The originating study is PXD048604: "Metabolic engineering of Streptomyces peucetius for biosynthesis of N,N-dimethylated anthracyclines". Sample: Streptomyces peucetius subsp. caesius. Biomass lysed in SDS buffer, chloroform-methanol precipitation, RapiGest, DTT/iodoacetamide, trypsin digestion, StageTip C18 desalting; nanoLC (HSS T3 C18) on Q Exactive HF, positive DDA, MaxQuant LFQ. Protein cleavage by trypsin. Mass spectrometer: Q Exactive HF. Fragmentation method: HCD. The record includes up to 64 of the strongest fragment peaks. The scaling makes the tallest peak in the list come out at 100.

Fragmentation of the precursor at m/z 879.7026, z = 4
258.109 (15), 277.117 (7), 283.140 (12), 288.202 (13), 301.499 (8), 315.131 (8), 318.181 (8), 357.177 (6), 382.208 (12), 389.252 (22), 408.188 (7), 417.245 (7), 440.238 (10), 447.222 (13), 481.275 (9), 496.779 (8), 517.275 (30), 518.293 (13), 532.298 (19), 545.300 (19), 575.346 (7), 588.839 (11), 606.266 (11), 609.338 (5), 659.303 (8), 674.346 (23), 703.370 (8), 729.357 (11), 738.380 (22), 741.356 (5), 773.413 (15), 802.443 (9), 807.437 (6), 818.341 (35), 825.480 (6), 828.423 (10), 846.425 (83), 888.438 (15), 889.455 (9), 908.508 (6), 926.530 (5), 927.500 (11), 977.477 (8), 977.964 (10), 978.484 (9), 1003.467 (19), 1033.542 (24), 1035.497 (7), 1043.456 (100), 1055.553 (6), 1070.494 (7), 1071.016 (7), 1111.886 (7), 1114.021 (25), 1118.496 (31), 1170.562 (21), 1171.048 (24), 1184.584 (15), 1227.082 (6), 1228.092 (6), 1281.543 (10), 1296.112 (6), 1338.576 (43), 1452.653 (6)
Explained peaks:
- y3+, 389.252
- y6+, 807.437
- y8+, 1033.542
- y8++, 517.275
- y14++, 846.425
- y16++, 977.477
- y18++, 1070.494
- y19++, 1114.021
- y20++, 1170.562
- b8+, 825.480
- b9+, 926.530
- b10++, 532.298
- b11++, 588.839
- b23+++, 828.423
- b5-H2O+, 481.275
- b6-H2O+, 609.338
- b9-H2O+, 908.508
- b15-NH3++, 773.413
- internal GEQ, 315.131
- internal EQV, 357.177
- internal PAFVED, 659.303
Call: IAKGEQVVTHLLSADFDPAFVEDPERFDITR (0.90)
Calculated monoisotopic mass: 3514.7732 Da; Share of listed intensity explained: 35%; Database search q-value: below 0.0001; Source protein: Putative cytochrome P450 (cyp7863, Q70AS3); Species: Streptomyces peucetius; Measured neutral mass: 3514.781 Da; Residues whose order the peaks leave open: I1-V8, A14-D15, F16-D17, P18-D23, P24-E25, R26-D28, I29-R31
Further peaks fit a co-eluting peptide: LGFEPGQVVQEIGYDDDVEQELR (3+), giving y2+ 288.202, b3+ 318.181, y3+ 417.245, b4+ 447.222, y4+ 545.300, y5+ 674.346, b7+ 729.357, y7+ 888.438, y8+ 1003.467, b10+ 1055.553, y9+ 1118.496, y11+ 1338.576